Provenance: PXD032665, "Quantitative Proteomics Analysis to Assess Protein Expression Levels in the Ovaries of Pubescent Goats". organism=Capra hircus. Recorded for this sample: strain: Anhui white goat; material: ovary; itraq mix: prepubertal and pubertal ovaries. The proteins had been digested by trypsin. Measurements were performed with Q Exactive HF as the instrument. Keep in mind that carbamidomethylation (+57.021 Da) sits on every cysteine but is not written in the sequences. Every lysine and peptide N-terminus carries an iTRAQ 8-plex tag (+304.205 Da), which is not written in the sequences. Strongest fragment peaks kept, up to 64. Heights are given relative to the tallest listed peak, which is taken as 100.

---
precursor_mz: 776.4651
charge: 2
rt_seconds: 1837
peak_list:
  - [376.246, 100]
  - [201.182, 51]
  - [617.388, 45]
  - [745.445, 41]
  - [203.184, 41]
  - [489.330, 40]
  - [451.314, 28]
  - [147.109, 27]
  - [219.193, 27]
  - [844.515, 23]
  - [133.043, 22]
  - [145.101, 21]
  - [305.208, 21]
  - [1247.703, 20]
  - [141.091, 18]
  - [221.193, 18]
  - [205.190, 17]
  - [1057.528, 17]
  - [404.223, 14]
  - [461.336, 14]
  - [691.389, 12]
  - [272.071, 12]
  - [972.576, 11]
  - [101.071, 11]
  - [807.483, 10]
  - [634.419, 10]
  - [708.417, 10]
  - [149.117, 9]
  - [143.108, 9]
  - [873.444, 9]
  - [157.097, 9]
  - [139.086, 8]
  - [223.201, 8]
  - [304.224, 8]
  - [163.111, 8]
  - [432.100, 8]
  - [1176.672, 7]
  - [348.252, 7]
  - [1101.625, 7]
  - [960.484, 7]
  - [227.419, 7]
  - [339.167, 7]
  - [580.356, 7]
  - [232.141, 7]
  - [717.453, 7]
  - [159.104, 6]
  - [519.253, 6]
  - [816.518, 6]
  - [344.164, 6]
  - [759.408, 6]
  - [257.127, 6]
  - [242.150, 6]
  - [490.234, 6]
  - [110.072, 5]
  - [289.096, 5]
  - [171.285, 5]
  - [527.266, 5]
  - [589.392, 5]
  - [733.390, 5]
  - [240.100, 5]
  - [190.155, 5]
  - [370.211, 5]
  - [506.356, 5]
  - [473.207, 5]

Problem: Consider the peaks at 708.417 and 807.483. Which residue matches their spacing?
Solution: A difference of 99.066 is observed; it matches valine (V), residue mass 99.068.

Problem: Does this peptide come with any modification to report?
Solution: No, nothing to report.

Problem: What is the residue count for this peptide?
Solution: It has 8 residues.

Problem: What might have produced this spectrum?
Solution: ALQQVQEK, confident, 99%

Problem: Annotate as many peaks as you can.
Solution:
451.31  y1
580.36  y2
708.42  y3
807.48  y4
1176.67  y7
376.25  b1
489.33  b2
617.39  b3
745.45  b4
844.52  b5
972.58  b6
1101.63  b7
691.39  y3-17
348.25  a1
461.34  a2
589.39  a3
717.45  a4
816.52  a5
101.07  immonium Q
305.21  intact tag